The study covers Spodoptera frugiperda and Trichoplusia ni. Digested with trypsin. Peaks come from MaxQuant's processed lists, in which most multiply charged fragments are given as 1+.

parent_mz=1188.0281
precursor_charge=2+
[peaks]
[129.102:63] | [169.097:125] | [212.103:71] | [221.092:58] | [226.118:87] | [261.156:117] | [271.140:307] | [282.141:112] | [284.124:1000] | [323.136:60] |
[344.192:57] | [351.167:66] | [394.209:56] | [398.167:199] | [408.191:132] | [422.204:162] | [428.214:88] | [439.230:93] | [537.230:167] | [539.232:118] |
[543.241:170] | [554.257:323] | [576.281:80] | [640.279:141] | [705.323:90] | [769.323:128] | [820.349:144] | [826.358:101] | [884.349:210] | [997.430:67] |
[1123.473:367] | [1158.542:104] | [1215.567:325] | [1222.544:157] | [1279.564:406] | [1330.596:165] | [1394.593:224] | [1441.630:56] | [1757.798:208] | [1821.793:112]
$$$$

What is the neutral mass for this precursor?
2374.042 Da. Working: subtract the proton mass 1.00728 from the m/z, then multiply by 2.

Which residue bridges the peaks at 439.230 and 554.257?
The residue mass of aspartate (D) is 115.027, which matches the gap of 115.027.

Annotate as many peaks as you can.
129.102 a2, 169.097 internal-PA, 212.103 internal-NP, 226.118 internal-PQ, 261.156 y2, 271.140 b3, 284.124 internal-PAD, 344.192 y3-CH4SO, 351.167 b4-NH3, 398.167 internal-NPAD, 408.191 y3, 422.204 b5-NH3, 428.214 internal-PTTQ, 439.230 b5, 537.230 b6-NH3, 539.232 y4, 543.241 internal-PTTQN[+0.9840], 554.257 b6, 576.281 y5-CH4SO, 640.279 y5, 705.323 y6-CH4SO, 769.323 y6, 820.349 y7-CH4SO, 884.349 y7, 997.430 y8, 1158.542 y10-CH4SO, 1215.567 y11-CH4SO, 1222.544 y10, 1279.564 y11, 1330.596 y12-CH4SO, 1394.593 y12, 1757.798 y16-CH4SO, 1821.793 y16

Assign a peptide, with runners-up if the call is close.
VGNPADPTTQN[+0.9840]GPQIDETMM[+15.9949]NK - strong

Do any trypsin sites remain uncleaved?
The peptide contains none.